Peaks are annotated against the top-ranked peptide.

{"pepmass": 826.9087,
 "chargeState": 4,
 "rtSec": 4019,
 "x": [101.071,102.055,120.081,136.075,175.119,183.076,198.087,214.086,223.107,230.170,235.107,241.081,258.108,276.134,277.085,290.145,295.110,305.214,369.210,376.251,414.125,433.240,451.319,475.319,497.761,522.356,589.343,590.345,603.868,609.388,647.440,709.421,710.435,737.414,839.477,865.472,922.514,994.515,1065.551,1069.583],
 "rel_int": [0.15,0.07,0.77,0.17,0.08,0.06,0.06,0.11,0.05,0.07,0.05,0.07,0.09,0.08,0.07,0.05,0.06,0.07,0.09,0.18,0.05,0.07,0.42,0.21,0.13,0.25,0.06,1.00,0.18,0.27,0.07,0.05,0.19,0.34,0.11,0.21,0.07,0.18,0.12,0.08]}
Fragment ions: y(1) (451.319), y(2) (522.356), y(3) (609.388), y(4) (710.435), y(5) (839.477), b(1) (376.251), b(2) (475.319), b(3) (590.345), b(4) (737.414), b(5) (865.472), b(6) (994.515), b(7) (1065.551), y(6)-CH4SO (922.514), y(7)-CH4SO (1069.583), a(4) (709.421), int(YA) (235.107), int(QE) (258.108), int(FQ) (276.134), int(M(ox)E) (277.085), int(FM(ox)) (295.110), imm Q (101.071), imm E (102.055), imm F (120.081), imm Y (136.075), whole tag (305.214)
Candidate: (tmtpro)-AVDFQEAQSYADDNSLLFM(ox)ETSAK(tmtpro), probability 0.99
Modifications: a TMTpro tag on the N-terminus, oxidation on M19 and a TMTpro tag on K24; Formula: C132[13C]14H224N30[15N]4O50S; Mass error: -1.4 ppm; Cleavages seen: 12 of 23; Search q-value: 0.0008; Organism: Homo sapiens; Order not fixed by the main ion series: Q8-M19

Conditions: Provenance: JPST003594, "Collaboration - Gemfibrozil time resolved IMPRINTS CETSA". The sample was prepared from Homo sapiens. Proteolysis: trypsin. These are HCD spectra acquired on Q Exactive.